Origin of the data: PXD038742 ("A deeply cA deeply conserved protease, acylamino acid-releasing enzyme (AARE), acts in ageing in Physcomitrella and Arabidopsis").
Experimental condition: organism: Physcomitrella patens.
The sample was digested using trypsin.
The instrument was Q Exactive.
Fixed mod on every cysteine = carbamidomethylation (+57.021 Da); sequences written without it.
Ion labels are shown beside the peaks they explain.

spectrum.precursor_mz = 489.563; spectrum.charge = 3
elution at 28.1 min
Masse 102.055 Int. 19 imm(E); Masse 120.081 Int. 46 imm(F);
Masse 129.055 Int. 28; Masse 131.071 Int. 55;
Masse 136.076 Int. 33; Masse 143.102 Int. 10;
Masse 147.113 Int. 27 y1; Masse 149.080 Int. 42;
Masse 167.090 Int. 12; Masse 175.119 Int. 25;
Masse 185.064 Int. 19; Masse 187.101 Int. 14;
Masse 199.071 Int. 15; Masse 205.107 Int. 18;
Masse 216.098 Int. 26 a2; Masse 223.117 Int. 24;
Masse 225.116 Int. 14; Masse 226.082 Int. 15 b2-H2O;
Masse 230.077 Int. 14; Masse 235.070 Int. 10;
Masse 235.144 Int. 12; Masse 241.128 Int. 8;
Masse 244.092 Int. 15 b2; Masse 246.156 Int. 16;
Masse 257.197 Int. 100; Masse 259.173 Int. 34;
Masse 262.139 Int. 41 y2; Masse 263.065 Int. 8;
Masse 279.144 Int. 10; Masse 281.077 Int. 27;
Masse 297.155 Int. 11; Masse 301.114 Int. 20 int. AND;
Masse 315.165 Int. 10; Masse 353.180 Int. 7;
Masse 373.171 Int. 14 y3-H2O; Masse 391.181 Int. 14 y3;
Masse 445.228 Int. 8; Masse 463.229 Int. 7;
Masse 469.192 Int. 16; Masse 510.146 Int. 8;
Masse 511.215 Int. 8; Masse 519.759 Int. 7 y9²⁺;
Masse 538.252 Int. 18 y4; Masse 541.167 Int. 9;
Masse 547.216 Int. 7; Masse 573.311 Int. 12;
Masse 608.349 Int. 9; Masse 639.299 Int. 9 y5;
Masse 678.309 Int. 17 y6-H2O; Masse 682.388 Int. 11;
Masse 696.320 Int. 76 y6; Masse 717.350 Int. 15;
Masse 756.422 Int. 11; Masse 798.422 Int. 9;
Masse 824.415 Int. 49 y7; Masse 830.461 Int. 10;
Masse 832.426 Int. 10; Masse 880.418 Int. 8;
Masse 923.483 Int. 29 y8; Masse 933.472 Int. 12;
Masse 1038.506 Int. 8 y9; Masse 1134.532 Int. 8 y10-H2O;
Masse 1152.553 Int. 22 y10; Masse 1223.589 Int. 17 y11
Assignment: NEANDVKGTFEDK
Certainty: very high
Bonds covered: 11 of 12
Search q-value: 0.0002
Residues the ladder does not order: N1-E2